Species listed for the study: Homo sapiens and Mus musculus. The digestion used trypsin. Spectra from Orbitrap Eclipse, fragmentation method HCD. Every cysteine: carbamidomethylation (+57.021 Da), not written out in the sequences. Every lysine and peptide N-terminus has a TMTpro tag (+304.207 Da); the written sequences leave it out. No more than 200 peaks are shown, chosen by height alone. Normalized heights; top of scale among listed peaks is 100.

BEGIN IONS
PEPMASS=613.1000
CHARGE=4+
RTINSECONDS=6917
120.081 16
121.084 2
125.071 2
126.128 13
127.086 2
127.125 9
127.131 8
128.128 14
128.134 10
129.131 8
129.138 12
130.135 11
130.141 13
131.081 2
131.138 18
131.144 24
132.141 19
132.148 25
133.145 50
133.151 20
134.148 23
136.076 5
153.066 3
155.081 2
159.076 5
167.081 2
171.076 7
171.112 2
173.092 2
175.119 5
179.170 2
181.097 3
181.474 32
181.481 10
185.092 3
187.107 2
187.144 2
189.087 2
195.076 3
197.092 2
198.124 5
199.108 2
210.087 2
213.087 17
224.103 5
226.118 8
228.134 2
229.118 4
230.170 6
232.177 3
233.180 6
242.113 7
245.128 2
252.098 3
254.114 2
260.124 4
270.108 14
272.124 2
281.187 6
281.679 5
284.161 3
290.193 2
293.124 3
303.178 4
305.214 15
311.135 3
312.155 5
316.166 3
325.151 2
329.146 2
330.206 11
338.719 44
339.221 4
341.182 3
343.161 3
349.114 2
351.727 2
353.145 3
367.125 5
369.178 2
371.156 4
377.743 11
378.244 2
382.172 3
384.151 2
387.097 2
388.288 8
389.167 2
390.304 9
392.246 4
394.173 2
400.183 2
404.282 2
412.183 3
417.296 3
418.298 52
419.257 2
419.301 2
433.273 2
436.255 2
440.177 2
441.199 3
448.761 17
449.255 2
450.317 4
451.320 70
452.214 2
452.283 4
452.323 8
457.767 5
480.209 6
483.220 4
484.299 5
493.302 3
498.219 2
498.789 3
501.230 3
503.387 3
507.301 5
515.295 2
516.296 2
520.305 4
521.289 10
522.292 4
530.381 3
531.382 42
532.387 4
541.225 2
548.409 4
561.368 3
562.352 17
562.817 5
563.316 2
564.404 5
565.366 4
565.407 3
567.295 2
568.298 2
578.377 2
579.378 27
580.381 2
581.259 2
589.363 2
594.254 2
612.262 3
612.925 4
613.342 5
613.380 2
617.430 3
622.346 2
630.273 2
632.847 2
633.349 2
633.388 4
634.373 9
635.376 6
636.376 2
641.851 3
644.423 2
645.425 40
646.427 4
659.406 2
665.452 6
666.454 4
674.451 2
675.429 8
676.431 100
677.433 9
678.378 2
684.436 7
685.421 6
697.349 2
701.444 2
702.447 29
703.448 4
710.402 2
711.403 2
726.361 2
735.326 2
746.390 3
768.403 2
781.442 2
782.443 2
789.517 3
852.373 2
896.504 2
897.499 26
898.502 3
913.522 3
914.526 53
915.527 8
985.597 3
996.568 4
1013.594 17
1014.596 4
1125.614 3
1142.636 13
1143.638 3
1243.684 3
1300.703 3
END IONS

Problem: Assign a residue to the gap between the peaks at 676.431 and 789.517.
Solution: With a residue mass of 113.084, leucine or isoleucine (L/I) matches the gap of 113.086.

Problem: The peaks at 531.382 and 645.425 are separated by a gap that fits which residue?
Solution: Spacing 114.043 -> asparagine (N), residue mass 114.043.

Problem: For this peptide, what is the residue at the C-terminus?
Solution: Residue: lysine (K).

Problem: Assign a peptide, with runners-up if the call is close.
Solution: LLNGPDVETGTSTAIPQK
ID confidence: 99%

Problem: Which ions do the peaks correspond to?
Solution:
- reporter ion, 126.128
- int GP-CO, 127.086
- reporter ion, 127.125
- reporter ion, 127.131
- reporter ion, 128.128
- reporter ion, 128.134
- reporter ion, 129.131
- reporter ion, 129.138
- reporter ion, 130.135
- reporter ion, 130.141
- int TG-CO, 131.081
- reporter ion, 131.138
- reporter ion, 131.144
- reporter ion, 132.141
- reporter ion, 132.148
- reporter ion, 133.145
- reporter ion, 133.151
- reporter ion, 134.148
- int GP, 155.081
- int TG, 159.076
- int TS-H2O, 171.076
- int TA, 173.092
- int PD-CO, 185.092
- int TS, 189.087
- int PQ-CO, 198.124
- int PD, 213.087
- int PQ, 226.118
- int LN, 228.134
- int VE, 229.118
- int TGT-H2O, 242.113
- int TGT, 260.124
- int GPD, 270.108
- y2-NH3^2, 281.679
- y2^2, 290.193
- whole tag, 305.214
- int PDV, 312.155
- y3-NH3^2, 330.206
- y3^2, 338.719
- y3^2 isotope, 339.221
- int GPDV, 369.178
- int NGPD, 384.151
- int ETGT, 389.167
- a1, 390.304
- b1, 418.298
- b1 isotope, 419.301
- int PDVE, 441.199
- y1, 451.320
- y1 isotope, 452.323
- a2, 503.387
- b2, 531.382
- b2 isotope, 532.387
- y2-H2O, 561.368
- y2-NH3, 562.352
- y2, 579.378
- y2 isotope, 580.381
- a3, 617.430
- b3, 645.425
- b3 isotope, 646.427
- y3-NH3, 659.406
- a4, 674.451
- y3, 676.431
- y3 isotope, 677.433
- b4-H2O, 684.436
- b4-NH3, 685.421
- b4, 702.447
- b4 isotope, 703.448
- y4, 789.517
- b6-NH3, 897.499
- b6-NH3 isotope, 898.502
- b6, 914.526
- b6 isotope, 915.527
- a7, 985.597
- b7-NH3, 996.568
- b7, 1013.594
- b7 isotope, 1014.596
- b8-NH3, 1125.614
- b8, 1142.636
- b8 isotope, 1143.638
- b9, 1243.684
- b10, 1300.703

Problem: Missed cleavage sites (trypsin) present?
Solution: Zero missed sites.

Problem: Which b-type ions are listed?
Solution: b1, b2, b3, b4, b6, b7, b8, b9 and b10.